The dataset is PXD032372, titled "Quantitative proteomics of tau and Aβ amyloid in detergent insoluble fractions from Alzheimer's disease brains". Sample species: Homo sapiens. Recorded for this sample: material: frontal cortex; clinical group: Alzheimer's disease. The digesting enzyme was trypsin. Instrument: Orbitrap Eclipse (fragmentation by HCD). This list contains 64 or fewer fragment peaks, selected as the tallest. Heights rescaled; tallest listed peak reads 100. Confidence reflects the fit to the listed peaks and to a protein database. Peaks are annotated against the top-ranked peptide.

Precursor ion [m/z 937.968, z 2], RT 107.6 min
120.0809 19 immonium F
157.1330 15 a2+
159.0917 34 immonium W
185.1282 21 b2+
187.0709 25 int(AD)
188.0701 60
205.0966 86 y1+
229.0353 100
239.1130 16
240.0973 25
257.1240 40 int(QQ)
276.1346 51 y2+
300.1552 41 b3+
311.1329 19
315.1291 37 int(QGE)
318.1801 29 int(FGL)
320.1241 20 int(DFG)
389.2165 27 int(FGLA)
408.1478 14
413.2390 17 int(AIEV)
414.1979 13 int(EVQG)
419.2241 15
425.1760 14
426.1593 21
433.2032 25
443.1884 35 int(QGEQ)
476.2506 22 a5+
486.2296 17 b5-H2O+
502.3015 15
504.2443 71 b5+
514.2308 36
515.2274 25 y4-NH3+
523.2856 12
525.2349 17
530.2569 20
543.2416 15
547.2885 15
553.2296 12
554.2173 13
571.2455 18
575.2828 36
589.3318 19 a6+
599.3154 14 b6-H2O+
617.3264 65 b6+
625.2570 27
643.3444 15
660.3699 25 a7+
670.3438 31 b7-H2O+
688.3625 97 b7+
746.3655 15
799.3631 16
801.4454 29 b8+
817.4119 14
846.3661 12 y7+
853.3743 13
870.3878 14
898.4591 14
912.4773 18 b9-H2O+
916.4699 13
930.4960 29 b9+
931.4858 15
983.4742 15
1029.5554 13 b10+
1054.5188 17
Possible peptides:
* LADFGLAIEVQGEQQAW | 99%
Elemental formula: C85H127N21O27; Calculated monoisotopic mass: 1873.9210 Da; Matched intensity: 59%; Bond coverage: 10 of 16; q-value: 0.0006; Protein match: Calcium/calmodulin-dependent protein kinase type II subunit gamma (CAMK2G, Q13555); Termini: one end was not made by the enzyme; Residues whose order the peaks leave open: L1-A2, F4-G5, Q11-Q15